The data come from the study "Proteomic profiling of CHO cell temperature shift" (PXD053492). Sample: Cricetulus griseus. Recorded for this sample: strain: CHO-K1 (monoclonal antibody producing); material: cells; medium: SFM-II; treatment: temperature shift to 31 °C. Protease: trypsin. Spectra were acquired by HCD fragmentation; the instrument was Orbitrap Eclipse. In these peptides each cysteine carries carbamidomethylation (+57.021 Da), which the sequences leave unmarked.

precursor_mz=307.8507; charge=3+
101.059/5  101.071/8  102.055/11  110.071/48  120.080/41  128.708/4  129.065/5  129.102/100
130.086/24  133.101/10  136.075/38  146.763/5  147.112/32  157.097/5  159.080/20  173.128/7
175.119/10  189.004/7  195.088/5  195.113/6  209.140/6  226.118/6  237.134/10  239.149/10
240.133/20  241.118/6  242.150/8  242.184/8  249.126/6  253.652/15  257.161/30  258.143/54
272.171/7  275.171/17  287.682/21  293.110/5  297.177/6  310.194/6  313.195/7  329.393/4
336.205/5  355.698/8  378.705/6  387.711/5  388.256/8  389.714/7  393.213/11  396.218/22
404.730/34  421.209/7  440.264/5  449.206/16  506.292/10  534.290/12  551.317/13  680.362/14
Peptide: IKEYIQK
Confidence: near certain, 99%
Mods: none; Precursor error: -3.1 ppm; Explained intensity: 54%; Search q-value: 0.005; From protein: Ubiquitin-conjugating enzyme E2 H (Ube2h, A0A8C2MWL1); Residues: 141-147; Precursor neutral mass: 920.530 Da
Labelled peaks:
- 147.112: y1
- 275.171: y2
- 388.256: y3
- 551.317: y4
- 680.362: y5
- 404.730: y6++
- 242.184: b2
- 534.290: b4
- 129.102: y1-H2O
- 130.086: y1-NH3
- 257.161: y2-H2O
- 258.143: y2-NH3
- 396.218: y6-NH3++
- 506.292: a4
- 421.209: int. KEY
- 101.071: imm Q
- 102.055: imm E
- 136.075: imm Y